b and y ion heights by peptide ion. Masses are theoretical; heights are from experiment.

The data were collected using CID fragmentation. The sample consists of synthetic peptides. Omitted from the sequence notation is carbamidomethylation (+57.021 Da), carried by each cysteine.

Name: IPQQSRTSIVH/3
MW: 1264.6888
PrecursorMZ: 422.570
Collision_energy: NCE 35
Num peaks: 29
128.076 1 y2++
156.077 10 y1
211.144 3 b2
228.134 1 y4++
255.145 1 y2
339.203 1 b3
355.701 1 b6++
356.709 2 y6++
368.229 1 y3
400.225 4 y7++
406.225 2 b7++
449.741 3 b8++
455.261 2 y4
464.254 8 y8++
467.261 1 b4
506.283 5 b9++
528.283 42 y9++
554.293 1 b5
555.817 11 b10++
556.309 11 y5
576.810 100 y10++
710.394 1 b6
712.410 1 y6
799.442 1 y7
811.442 1 b7
898.474 1 b8
927.501 1 y8
1011.558 1 b9
1055.559 1 y9

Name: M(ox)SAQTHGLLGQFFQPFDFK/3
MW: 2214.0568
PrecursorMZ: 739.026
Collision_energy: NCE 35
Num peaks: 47
235.075 1 b2
294.181 12 y2
306.112 2 b3
327.168 2 y5++
336.642 2 b6++
365.153 1 b7++
391.198 4 y6++
409.208 8 y3
421.695 3 b8++
434.170 3 b4
464.732 10 y7++
478.237 14 b9++
506.748 9 b10++
535.218 11 b5
538.266 13 y8++
556.277 6 y4
570.777 30 b11++
602.295 13 y9++
630.806 31 y10++
644.311 79 b12++
653.329 100 y5
672.277 72 b6
687.348 19 y11++
717.845 48 b13++
743.890 2 y12++
781.388 85 y6
781.875 85 b14++
830.401 3 b15++
840.930 10 y14++
842.383 29 b8
891.454 7 y15++
903.935 14 b16++
928.456 72 y7
955.467 30 b9
955.483 30 y16++
961.449 52 b17++
991.002 17 y17++
1012.488 10 b10
1034.983 27 b18++
1075.525 37 y8
1140.547 11 b11
1203.583 4 y9
1260.605 7 y10
1287.615 5 b12
1373.689 2 y11
1434.683 1 b13
1562.742 1 b14

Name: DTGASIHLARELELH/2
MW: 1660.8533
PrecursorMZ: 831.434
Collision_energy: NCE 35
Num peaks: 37
269.161 9 y2
274.103 1 b3
345.140 1 b4
398.203 6 y3
432.173 2 b5
434.238 1 y7++
490.780 1 y8++
511.287 6 y4
545.257 4 b6
559.309 8 y9++
576.294 10 b11++
615.851 5 y10++
632.836 12 b12++
640.330 12 y5
659.367 12 y11++
682.315 13 b7
694.886 5 y12++
697.357 87 b13++
723.397 12 y13++
753.899 81 b14++
773.920 100 y14++
795.400 24 b8
796.431 24 y6
866.437 9 b9
867.468 30 y7
980.552 30 y8
1022.538 8 b10
1117.611 37 y9
1151.580 11 b11
1230.695 5 y10
1264.664 21 b12
1317.727 4 y11
1388.765 1 y12
1393.707 44 b13
1445.786 1 y13
1506.791 83 b14
1546.834 1 y14

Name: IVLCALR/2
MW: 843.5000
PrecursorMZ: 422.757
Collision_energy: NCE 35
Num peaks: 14
175.119 4 y1
213.160 29 b2
260.139 2 y4++
288.203 3 y2
316.681 17 y5++
326.244 9 b3
359.240 6 y3
366.215 3 y6++
486.274 2 b4
519.271 16 y4
557.312 2 b5
632.355 100 y5
670.396 3 b6
731.423 8 y6

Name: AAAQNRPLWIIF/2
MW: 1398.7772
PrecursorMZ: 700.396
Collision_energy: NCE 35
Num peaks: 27
214.119 1 b3
279.170 9 y2
342.177 1 b4
355.191 1 b7++
392.254 4 y3
411.733 1 b8++
456.220 1 b5
504.772 11 b9++
561.314 86 b10++
578.334 2 y4
593.840 1 y9++
612.321 7 b6
617.856 100 b11++
629.359 1 y10++
664.877 1 y11++
691.418 1 y5
709.374 1 b7
788.471 4 y6
822.458 5 b8
944.572 1 y7
1008.537 20 b9
1058.615 1 y8
1121.621 27 b10
1186.673 1 y9
1234.705 1 b11
1257.710 1 y10
1328.747 1 y11

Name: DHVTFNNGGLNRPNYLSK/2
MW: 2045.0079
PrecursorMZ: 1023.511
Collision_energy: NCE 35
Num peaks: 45
347.229 1 y3
352.162 7 b3
453.209 3 b4
510.292 2 y4
528.249 1 b10++
581.322 1 y10++
585.270 1 b11++
600.278 2 b5
609.833 1 y11++
624.335 1 y5
663.321 1 b12++
666.855 1 y12++
711.847 1 b13++
714.321 3 b6
721.388 11 y6
723.876 1 y13++
768.869 2 b14++
797.410 1 y14++
828.363 6 b7
847.934 15 y15++
850.400 11 b15++
877.489 5 y7
885.385 3 b8
897.468 21 y16++
906.942 23 b16++
942.406 3 b9
950.458 16 b17++
965.998 100 y17++
991.532 7 y8
1055.490 4 b10
1104.616 3 y9
1161.637 5 y10
1169.533 4 b11
1218.659 11 y11
1325.635 17 b12
1332.702 11 y12
1422.687 1 b13
1446.745 16 y13
1536.730 3 b14
1593.813 11 y14
1694.861 22 y15
1699.794 3 b15
1793.929 3 y16
1812.878 1 b16
1899.910 1 b17

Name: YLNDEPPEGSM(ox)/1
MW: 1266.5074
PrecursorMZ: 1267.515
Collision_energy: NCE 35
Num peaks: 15
391.198 1 b3
439.149 1 y4
506.225 1 b4
536.202 4 y5
633.255 100 y6
635.267 1 b5
732.320 2 b6
762.297 3 y7
829.373 1 b7
877.324 2 y8
958.415 11 b8
991.367 6 y9
1015.437 7 b9
1102.469 14 b10
1104.451 1 y10

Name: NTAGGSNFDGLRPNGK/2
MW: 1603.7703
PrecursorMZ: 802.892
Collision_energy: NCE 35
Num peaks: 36
287.135 3 b3
318.177 1 y3
344.156 1 b4
401.178 1 b5
415.230 14 y4
488.210 2 b6
502.270 1 y9++
559.291 1 y10++
571.331 20 y5
602.253 2 b7
602.807 3 y11++
631.318 8 y12++
644.307 2 b13++
659.829 25 y13++
684.415 4 y6
695.347 51 y14++
701.329 2 b14++
729.840 5 b15++
741.437 100 y7
745.871 12 y15++
749.321 13 b8
856.464 14 y8
864.348 31 b9
921.370 4 b10
1003.532 32 y9
1034.454 3 b11
1117.575 11 y10
1190.555 30 b12
1204.607 6 y11
1261.628 10 y12
1287.608 1 b13
1318.650 24 y13
1389.687 9 y14
1401.651 2 b14
1458.672 3 b15
1490.735 1 y15

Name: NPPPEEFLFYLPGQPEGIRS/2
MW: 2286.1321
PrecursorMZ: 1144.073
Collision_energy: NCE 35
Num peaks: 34
375.235 1 y3
406.208 1 b4
432.257 2 y4
527.288 1 y10++
535.251 1 b5
561.299 1 y5
658.352 14 y6
664.294 2 b6
682.354 2 y12++
786.410 4 y7
811.362 5 b7
812.430 3 y14++
843.432 3 y8
924.446 8 b8
940.485 80 y9
941.473 26 y16++
1038.526 100 y18++
1053.569 25 y10
1071.515 8 b9
1087.052 50 y19++
1091.552 9 b19++
1216.632 17 y11
1234.578 8 b10
1347.662 19 b11
1363.700 13 y12
1444.715 1 b12
1476.785 6 y13
1501.736 1 b13
1623.853 4 y14
1629.795 5 b14
1726.848 2 b15
1752.896 2 y15
1855.890 1 b16
1978.991 3 y17

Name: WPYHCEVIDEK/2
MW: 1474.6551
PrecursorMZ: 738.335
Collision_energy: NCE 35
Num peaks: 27
276.155 38 y2
284.139 5 b2
302.171 1 y5++
391.182 13 y3
437.171 1 b6++
447.203 18 b3
486.705 2 b7++
504.266 12 y4
515.237 14 y8++
543.247 1 b8++
584.262 11 b4
596.769 48 y9++
600.761 4 b9++
603.335 12 y5
645.295 66 y10++
665.282 3 b10++
732.377 1 y6
744.292 1 b5
873.335 8 b6
892.408 33 y7
972.403 13 b7
1029.467 44 y8
1085.487 25 b8
1192.530 28 y9
1200.514 100 b9
1289.583 8 y10
1329.557 17 b10